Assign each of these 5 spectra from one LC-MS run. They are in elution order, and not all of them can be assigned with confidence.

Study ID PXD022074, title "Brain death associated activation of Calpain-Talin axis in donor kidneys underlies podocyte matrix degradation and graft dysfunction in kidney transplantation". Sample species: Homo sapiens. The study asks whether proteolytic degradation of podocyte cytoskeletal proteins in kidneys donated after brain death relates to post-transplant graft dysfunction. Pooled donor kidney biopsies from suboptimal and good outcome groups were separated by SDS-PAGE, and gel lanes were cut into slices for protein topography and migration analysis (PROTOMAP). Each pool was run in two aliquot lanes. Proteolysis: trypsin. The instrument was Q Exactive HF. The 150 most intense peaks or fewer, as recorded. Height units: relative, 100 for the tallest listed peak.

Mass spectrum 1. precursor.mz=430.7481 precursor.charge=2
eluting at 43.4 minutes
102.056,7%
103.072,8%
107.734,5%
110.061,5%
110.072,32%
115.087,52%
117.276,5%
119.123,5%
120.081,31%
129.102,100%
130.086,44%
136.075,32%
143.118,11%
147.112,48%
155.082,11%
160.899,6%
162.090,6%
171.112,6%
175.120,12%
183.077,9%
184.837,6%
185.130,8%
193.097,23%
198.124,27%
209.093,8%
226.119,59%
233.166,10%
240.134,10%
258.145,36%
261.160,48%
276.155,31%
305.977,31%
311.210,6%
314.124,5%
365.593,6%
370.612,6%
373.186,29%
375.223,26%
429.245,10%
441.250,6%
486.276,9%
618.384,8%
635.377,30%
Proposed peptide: [Delta:H(2)C(2)]-AQFLVEK
Reliability: fairly high
Intensity explained: 62% | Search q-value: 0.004 | Precursor neutral mass: 859.482 Da | Residues the ladder does not order: A1-Q2
Fragment matches:
mz,ion
102.056,imm(E)
120.081,imm(F)
129.102,y1-H2O
130.086,y1-NH3
147.112,y1
198.124,a2
209.093,b2-NH3
226.119,b2
233.166,internal FL-CO
258.145,y2-H2O
261.160,internal FL
276.155,y2
373.186,b3
375.223,y3
486.276,b4
635.377,y5

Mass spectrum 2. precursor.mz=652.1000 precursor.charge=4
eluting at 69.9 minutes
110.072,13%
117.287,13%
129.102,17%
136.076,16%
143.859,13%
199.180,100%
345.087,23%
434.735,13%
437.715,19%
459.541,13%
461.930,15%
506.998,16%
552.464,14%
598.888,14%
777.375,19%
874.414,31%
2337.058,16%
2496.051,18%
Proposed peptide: KQMDKQDPLAHPLLQWVISSNR via the M+1 peak
Reliability: low
Precursor neutral mass: 2604.371 Da (M+1 peak)
Fragment matches:
mz,ion
110.072,imm(H)
437.715,b7++
874.414,b7

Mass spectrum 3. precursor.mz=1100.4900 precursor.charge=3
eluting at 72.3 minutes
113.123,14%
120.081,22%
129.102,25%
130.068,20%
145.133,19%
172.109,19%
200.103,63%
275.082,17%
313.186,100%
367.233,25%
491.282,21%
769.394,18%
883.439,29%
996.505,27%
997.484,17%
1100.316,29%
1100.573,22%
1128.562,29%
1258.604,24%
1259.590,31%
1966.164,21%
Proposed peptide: QALVNC[Carbamidomethyl]NWSSFNDETC[Carbamidomethyl]LMMINMFDKTK via the M+2 peak
Reliability: low
Other contenders: QALVNC[Carbamidomethyl]NWSSFN[Deamidated]DETC[Carbamidomethyl]LMMINMFDKTK via the M+1 peak (very low); QALVNC[Carbamidomethyl]N[Deamidated]WSSFNDETC[Carbamidomethyl]LMMINMFDKTK via the M+1 peak (very low); QALVN[Deamidated]C[Carbamidomethyl]NWSSFNDETC[Carbamidomethyl]LMMINMFDKTK via the M+1 peak (very low)
Precursor neutral mass: 3298.448 Da (M+2 peak)
Fragment matches (first sequence):
mz,ion
120.081,imm(F)
129.102,y1-H2O
172.109,a2
200.103,b2
275.082,internal NC[Carbamidomethyl]
313.186,b3
491.282,y4
769.394,y6
883.439,y7
996.505,y8
1258.604,y10

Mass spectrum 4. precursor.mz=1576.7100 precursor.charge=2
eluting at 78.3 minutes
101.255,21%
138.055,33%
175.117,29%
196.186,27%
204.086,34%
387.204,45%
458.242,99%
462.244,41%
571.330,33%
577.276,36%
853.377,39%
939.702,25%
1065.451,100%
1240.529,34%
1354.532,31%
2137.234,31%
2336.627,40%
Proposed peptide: AMLAAIYNTTELVM[Oxidation]MQDSSPDFEDTWR via the M+1 peak
Reliability: low
Other contenders: AMLAAIYNTTELVMM[Oxidation]QDSSPDFEDTWR via the M+1 peak (very low)
Precursor neutral mass: 3151.405 Da (M+1 peak)
Fragment matches (first sequence):
mz,ion
175.117,y1
387.204,b4
458.242,b5
462.244,y3
571.330,b6
577.276,y4
853.377,y6
1065.451,y8
1354.532,y11

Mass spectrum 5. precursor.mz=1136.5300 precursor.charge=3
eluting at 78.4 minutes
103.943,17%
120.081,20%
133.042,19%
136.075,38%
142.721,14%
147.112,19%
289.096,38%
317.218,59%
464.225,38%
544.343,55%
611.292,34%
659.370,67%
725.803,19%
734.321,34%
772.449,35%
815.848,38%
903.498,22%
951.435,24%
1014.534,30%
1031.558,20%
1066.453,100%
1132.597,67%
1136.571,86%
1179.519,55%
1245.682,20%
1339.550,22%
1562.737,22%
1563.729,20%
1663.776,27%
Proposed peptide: YGSRFPQDDLC[Carbamidomethyl]QYITSDDLTQMLDNLGLK via the M+1 peak
Reliability: high
Molecular formula: C147H228N38O51S2 | Intensity explained: 86% | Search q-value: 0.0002 | Precursor neutral mass: 3406.568 Da (M+1 peak) | Residues the ladder does not order: Y1-R4, P6-D8, I14-T15, S16-D18, N25-L26, G27-L28
Fragment matches:
mz,ion
120.081,imm(F)
133.042,imm(C(cam))
136.075,imm(Y)
147.112,y1
289.096,internal C[Carbamidomethyl]Q
317.218,y3
464.225,b4
544.343,y5
611.292,b5
659.370,y6
725.803,b12-NH3++
734.321,b12++
772.449,y7
815.848,b13++
903.498,y8
951.435,b8
1014.534,y9-NH3
1031.558,y9
1066.453,b9
1132.597,y10
1179.519,b10
1245.682,y11
1339.550,b11
1562.737,y14
1563.729,y14 M+1